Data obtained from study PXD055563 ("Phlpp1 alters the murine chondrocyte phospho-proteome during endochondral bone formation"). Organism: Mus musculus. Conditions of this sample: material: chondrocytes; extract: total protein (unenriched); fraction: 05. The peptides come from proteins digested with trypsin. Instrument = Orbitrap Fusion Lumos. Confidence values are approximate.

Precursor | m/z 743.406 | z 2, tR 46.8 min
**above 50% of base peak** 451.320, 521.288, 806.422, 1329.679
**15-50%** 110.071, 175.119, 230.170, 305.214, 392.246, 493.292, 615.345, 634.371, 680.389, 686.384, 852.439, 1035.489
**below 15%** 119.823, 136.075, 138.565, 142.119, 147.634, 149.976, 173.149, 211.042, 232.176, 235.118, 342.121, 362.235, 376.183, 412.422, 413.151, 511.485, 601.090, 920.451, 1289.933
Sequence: [TMTpro]-SELGDGGDK[TMTpro], high, 99%
Modified residues: a TMTpro tag on the N-terminus and a TMTpro tag on K9
Intensity explained: 48%
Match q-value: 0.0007
From protein: YLP motif-containing protein 1 (Ylpm1, D3YWX2)
Protein's organism: Mus musculus
Fragment ions: intact tag 305.21, b1 392.25, y1 451.32, a2 493.29, b2 521.29, b3 634.37, y4 680.39, b5 806.42, y6 852.44, b8 1035.49